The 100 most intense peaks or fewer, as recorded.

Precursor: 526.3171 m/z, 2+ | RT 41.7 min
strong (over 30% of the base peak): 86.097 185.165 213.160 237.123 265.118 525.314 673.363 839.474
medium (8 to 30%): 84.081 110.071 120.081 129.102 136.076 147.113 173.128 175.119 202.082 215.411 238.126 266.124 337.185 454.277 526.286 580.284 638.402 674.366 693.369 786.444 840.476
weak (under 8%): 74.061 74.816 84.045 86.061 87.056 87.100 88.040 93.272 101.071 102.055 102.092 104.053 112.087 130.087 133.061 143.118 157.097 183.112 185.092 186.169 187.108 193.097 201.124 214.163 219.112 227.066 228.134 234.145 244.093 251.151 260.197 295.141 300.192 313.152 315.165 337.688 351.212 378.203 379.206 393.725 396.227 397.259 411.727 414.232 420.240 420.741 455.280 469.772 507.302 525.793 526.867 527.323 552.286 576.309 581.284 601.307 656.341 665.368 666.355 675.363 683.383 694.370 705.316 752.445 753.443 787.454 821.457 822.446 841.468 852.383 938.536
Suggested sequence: LVSNIAGHLK [99%]
Chemical formula: C47H82N14O13; Mass error: +1.0 ppm; Bonds covered: 8 of 9; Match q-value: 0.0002
Ion assignments: [(147.11, "y(1)"), (260.20, "y(2)"), (397.26, "y(3)"), (454.28, "y(4)"), (638.40, "y(6)"), (752.45, "y(7)"), (839.47, "y(8)"), (420.24, "y(8)++"), (938.54, "y(9)"), (469.77, "y(9)++"), (213.16, "b(2)"), (300.19, "b(3)"), (414.23, "b(4)"), (129.10, "y(1)-H2O"), (130.09, "y(1)-NH3"), (821.46, "y(8)-H2O"), (822.45, "y(8)-NH3"), (411.73, "y(8)-NH3++"), (396.23, "b(4)-H2O"), (185.17, "a(2)"), (187.11, "internal VS"), (202.08, "internal SN"), (228.13, "internal NI"), (251.15, "internal HL"), (266.12, "internal AGH"), (315.17, "internal SNI"), (379.21, "internal IAGH"), (84.08, "immonium K-NH3"), (86.10, "immonium L/I"), (87.06, "immonium N"), (110.07, "immonium H"), (87.10, "immonium L/I 13C"), (186.17, "a(2) 13C"), (214.16, "b(2) 13C"), (420.74, "y(8)++ 13C"), (455.28, "y(4) 13C"), (753.44, "y(7) 13C"), (840.48, "y(8) 13C")]

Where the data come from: Protease used: trypsin. Mass spectrometer: Q Exactive HF-X. Fragmentation method: HCD.